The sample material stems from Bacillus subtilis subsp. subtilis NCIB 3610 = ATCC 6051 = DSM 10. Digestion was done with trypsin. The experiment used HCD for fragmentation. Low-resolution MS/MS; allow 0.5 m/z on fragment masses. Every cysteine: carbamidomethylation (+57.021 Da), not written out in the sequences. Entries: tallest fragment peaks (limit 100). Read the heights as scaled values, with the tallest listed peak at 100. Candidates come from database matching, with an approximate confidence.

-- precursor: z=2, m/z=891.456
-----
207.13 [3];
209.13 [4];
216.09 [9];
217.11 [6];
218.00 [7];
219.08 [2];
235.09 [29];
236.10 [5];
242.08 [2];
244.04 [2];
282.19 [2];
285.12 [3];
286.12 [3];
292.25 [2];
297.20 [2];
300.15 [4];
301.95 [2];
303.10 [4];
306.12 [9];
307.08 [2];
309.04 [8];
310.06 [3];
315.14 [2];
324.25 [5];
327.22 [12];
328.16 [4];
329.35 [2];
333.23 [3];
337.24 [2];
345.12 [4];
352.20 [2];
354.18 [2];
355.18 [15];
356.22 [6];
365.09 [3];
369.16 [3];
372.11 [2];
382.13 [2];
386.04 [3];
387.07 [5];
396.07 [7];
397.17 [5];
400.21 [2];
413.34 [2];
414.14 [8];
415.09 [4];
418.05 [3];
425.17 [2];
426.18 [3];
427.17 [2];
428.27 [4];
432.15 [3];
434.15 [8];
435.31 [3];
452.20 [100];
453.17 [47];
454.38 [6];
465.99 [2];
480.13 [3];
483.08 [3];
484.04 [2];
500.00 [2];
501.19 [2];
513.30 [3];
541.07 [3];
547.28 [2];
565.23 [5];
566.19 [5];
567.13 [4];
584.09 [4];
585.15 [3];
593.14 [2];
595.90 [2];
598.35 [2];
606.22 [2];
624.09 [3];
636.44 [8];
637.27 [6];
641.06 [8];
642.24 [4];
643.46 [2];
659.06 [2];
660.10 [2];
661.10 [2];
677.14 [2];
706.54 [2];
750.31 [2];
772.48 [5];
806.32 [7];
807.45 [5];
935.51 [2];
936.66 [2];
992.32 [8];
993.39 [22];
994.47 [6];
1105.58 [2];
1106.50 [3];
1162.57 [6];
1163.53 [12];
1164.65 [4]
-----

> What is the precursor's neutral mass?
1780.897 Da, where the mass equals 2 times (m/z − 1.00728).

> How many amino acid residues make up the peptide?
The peptide has 18 residues.

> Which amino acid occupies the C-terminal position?
Lysine, i.e. K.

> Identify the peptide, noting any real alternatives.
ESQSSTGIGEGIAIPHAK (99%)

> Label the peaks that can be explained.
218.00  y2
355.18  y3
452.20  y4
565.23  y5
636.44  y6
806.32  y8
1105.58  y11
1162.57  y12
345.12  b3
432.15  b4
434.15  y4-H2O
547.28  y5-H2O
327.22  b3-H2O
414.14  b4-H2O
501.19  b5-H2O

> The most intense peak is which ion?
The peak at m/z 452.20 is assigned to y4, which represents the last 4 residues (PHAK), charge 1+.

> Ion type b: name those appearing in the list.
b3 and b4.

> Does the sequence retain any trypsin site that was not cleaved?
No missed sites.